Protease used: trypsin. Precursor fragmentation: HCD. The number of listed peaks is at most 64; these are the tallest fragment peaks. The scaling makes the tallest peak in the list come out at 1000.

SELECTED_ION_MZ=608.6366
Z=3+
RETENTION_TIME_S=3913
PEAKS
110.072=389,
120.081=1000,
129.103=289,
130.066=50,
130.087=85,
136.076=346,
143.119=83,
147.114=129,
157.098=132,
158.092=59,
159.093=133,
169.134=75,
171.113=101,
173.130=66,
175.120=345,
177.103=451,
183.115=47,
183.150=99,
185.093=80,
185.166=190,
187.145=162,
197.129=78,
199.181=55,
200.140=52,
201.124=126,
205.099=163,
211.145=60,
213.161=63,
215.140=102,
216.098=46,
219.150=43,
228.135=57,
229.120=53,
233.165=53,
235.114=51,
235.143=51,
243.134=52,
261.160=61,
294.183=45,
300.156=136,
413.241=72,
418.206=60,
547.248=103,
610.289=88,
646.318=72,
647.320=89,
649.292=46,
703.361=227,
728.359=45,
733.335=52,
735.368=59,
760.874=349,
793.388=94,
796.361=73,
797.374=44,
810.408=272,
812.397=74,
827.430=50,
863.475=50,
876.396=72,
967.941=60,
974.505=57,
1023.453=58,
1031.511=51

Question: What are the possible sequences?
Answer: GFVDLLRDDFVEQDR
Probability correct: 99%

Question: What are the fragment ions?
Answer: 175.120 -> y1+; 418.206 -> y3+; 547.248 -> y4+; 646.318 -> y5+; 793.388 -> y6+; 703.361 -> y11++; 760.874 -> y12++; 810.408 -> y13++; 205.099 -> b2+; 1031.511 -> b9+; 158.092 -> y1-NH3+; 177.103 -> a2+; 201.124 -> DL-CO internal; 229.120 -> DL internal; 120.081 -> immonium F

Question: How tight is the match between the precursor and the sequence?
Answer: m/z calculated: 608.6356. Resulting error: +1.6 ppm.

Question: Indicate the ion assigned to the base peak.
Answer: Peak at m/z 120.081, assigned immonium F: the immonium ion of phenylalanine.

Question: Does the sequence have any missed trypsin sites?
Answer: After R7; 1 in total.

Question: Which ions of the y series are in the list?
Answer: y1, y3, y4, y5, y6, y11, y12 and y13.